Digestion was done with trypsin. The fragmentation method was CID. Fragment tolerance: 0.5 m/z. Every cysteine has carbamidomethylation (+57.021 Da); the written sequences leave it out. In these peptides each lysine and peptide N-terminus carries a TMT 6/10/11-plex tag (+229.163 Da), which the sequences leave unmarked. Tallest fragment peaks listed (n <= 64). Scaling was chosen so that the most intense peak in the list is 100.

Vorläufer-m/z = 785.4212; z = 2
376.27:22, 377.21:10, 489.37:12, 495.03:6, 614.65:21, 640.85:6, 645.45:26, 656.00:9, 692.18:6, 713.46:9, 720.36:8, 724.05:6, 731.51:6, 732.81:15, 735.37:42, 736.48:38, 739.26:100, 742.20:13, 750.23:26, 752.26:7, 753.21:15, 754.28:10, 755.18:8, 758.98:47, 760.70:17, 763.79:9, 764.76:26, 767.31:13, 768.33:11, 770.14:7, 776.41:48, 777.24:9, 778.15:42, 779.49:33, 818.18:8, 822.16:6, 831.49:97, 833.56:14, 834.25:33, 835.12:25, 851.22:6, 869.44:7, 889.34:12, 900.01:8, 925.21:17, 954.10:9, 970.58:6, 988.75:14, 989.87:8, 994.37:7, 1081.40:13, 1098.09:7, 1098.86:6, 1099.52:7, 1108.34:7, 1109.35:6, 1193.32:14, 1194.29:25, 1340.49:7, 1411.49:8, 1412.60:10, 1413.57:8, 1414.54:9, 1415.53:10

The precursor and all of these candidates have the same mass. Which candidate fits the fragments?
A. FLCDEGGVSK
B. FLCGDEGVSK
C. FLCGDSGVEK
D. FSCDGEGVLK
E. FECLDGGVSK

D, namely FSCDGEGVLK. Matched b and y ion counts: 4 for A, 5 for B, 5 for C, 10 for D and 5 for E.

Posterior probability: 98%
Interpreted peaks:
m/z 376.27: y1
m/z 489.37: y2
m/z 645.45: y4
m/z 831.49: y6
m/z 1193.32: y9
m/z 739.26: b4
m/z 925.21: b6
m/z 1081.40: b8
m/z 778.15: b5-18
m/z 776.41: prec-18(2+)